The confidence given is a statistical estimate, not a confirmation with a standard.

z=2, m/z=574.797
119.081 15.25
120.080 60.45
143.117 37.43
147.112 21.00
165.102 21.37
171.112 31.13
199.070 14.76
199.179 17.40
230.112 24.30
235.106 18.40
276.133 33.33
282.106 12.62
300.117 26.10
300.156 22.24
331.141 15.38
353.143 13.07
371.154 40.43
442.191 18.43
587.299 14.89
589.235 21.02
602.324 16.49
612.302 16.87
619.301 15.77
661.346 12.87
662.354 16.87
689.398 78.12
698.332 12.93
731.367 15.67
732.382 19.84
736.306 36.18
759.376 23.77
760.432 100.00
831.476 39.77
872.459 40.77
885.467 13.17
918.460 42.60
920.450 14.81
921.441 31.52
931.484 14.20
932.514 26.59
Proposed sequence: ESTAALGC[+57.0215]LVK
Confidence in the match: probable, 90%
Competing matches: n/a
Modified residues: carbamidomethylation on C8
Measured neutral mass: 1147.579 Da
Peak annotations: y7 at 760.432, y6 at 689.398, b4-H2O at 371.154, y8 at 831.476, y9 at 932.514, b3-H2O at 300.117, y1 at 147.112, b5-H2O at 442.191, b7-H2O at 612.302, int LGC[+57.0215] at 331.141, b2-H2O at 199.070

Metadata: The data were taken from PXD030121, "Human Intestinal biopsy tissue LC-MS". Taxonomy: Homo sapiens. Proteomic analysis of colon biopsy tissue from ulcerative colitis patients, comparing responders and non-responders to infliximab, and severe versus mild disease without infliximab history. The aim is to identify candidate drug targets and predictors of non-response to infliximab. Sample conditions: material: colon biopsy tissue; clinical group: severe ulcerative colitis; treatment: none (no infliximab history). The protease used was trypsin. Setup: Orbitrap Exploris 480, HCD.